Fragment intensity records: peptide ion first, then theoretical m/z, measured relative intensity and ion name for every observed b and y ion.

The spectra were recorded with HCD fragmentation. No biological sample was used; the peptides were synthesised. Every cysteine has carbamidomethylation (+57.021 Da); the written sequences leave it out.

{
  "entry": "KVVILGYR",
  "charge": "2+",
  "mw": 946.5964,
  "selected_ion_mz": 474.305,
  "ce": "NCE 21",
  "peaks": {"175.119": [3, "y1"], "228.171": [22, "b2"], "327.239": [12, "b3"], "338.182": [1, "y2"], "360.724": [1, "y6 2+"], "395.204": [22, "y3"], "410.258": [1, "y7 2+"], "440.323": [9, "b4"], "508.288": [24, "y4"], "553.407": [10, "b5"], "610.429": [1, "b6"], "621.372": [34, "y5"], "720.440": [100, "y6"], "773.492": [1, "b7"], "819.509": [56, "y7"]}
}

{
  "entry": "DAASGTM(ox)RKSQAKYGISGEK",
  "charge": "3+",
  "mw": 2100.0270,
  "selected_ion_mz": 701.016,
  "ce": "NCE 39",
  "peaks": {"147.113": [25, "y1"], "187.071": [100, "b2"], "258.108": [22, "b3"], "276.155": [6, "y2"], "333.177": [18, "y3"], "420.209": [39, "y4"], "441.240": [3, "y8 2+"], "533.293": [7, "y5"], "590.314": [32, "y6"], "726.402": [3, "y13 2+"], "753.378": [29, "y7"], "878.954": [4, "y16 2+"], "881.473": [17, "y8"], "922.470": [8, "y17 2+"], "952.510": [7, "y9"]}
}

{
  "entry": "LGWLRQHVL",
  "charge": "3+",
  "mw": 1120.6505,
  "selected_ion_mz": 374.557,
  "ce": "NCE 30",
  "peaks": {"132.102": [39, "y1"], "171.113": [36, "b2"], "231.170": [74, "y2"], "357.192": [18, "b3"], "368.229": [21, "y3"], "383.240": [14, "y6 2+"], "446.251": [8, "b7 2+"], "470.276": [34, "b4"], "476.280": [16, "y7 2+"], "496.288": [11, "y4"], "504.791": [100, "y8 2+"], "626.377": [19, "b5"], "652.389": [61, "y5"], "754.436": [15, "b6"], "765.473": [93, "y6"], "891.495": [10, "b7"]}
}

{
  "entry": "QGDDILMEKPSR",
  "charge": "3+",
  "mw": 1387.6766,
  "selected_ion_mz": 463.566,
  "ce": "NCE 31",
  "peaks": {"175.119": [14, "y1"], "180.106": [3, "y3 2+"], "186.087": [2, "b2"], "244.153": [9, "y4 2+"], "262.151": [3, "y2"], "308.674": [9, "y5 2+"], "359.204": [96, "y3"], "374.195": [61, "y6 2+"], "416.141": [1, "b4"], "430.737": [100, "y7 2+"], "487.299": [64, "y4"], "529.225": [3, "b5"], "544.792": [27, "y9 2+"], "564.274": [4, "b10 2+"], "602.306": [15, "y10 2+"], "616.341": [67, "y5"], "630.816": [17, "y11 2+"], "747.382": [55, "y6"], "860.466": [17, "y7"]}
}

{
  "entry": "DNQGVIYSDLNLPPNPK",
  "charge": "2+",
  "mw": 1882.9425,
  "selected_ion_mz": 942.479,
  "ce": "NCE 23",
  "peaks": {"147.113": [2, "y1"], "244.166": [10, "y2"], "358.136": [7, "b3"], "415.157": [13, "b4"], "455.261": [3, "y4"], "514.226": [32, "b5"], "552.314": [100, "y5"], "627.310": [16, "b6"], "665.398": [3, "y6"], "779.441": [7, "y7"], "790.373": [4, "b7"], "827.944": [9, "y15 2+"], "877.405": [3, "b8"], "1007.552": [12, "y9"], "1094.584": [32, "y10"], "1219.559": [4, "b11"], "1257.647": [65, "y11"], "1332.643": [54, "b12"], "1370.731": [68, "y12"], "1469.800": [4, "y13"], "1526.821": [12, "y14"], "1640.792": [3, "b15"]}
}

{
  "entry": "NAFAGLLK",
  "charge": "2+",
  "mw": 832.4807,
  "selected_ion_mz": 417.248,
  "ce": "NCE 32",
  "peaks": {"147.113": [39, "y1"], "186.087": [40, "b2"], "260.197": [45, "y2"], "324.708": [3, "y6 2+"], "333.156": [17, "b3"], "373.281": [8, "y3"], "430.302": [55, "y4"], "501.340": [100, "y5"], "648.408": [92, "y6"], "719.445": [21, "y7"]}
}

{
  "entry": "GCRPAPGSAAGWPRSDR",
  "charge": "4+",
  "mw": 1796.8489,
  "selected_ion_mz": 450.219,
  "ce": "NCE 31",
  "peaks": {"175.119": [25, "y1"], "187.584": [2, "b3 2+"], "218.059": [2, "b2"], "236.110": [3, "b4 2+"], "271.629": [8, "b5 2+"], "315.670": [3, "y5 2+"], "320.155": [6, "b6 2+"], "348.666": [5, "b7 2+"], "374.160": [20, "b3"], "377.178": [3, "y3"], "392.182": [4, "b8 2+"], "408.709": [3, "y6 2+"], "419.543": [18, "y12 3+"], "427.701": [1, "b9 2+"], "437.220": [27, "y7 2+"], "471.213": [5, "b4"], "472.738": [53, "y8 2+"], "508.257": [32, "y9 2+"], "527.606": [8, "y15 3+"], "542.250": [67, "b5"], "551.773": [42, "y10 2+"], "580.284": [100, "y11 2+"], "628.810": [33, "y12 2+"], "630.332": [3, "y5"], "664.329": [2, "y13 2+"], "696.325": [10, "b7"], "783.357": [5, "b8"]}
}

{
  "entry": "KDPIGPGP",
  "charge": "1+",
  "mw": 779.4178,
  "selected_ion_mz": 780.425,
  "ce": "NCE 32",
  "peaks": {"116.071": [10, "y1"], "173.092": [15, "y2"], "244.129": [39, "b2"], "270.145": [48, "y3"], "327.166": [57, "y4"], "341.182": [7, "b3"], "440.250": [12, "y5"], "454.266": [59, "b4"], "511.287": [51, "b5"], "537.303": [100, "y6"], "652.330": [14, "y7"], "665.362": [15, "b7"]}
}

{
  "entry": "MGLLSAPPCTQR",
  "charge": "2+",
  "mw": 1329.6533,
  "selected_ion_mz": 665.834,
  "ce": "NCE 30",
  "peaks": {"175.119": [1, "y1"], "189.069": [12, "b2"], "302.153": [27, "b3"], "379.684": [13, "y6 2+"], "404.225": [1, "y3"], "415.203": [2, "y7 2+"], "415.237": [2, "b4"], "502.269": [1, "b5"], "564.256": [1, "y4"], "573.307": [3, "b6"], "661.309": [6, "y5"], "758.361": [100, "y6"], "829.398": [24, "y7"], "916.431": [53, "y8"], "1029.515": [13, "y9"], "1142.599": [1, "y10"], "1199.620": [1, "y11"]}
}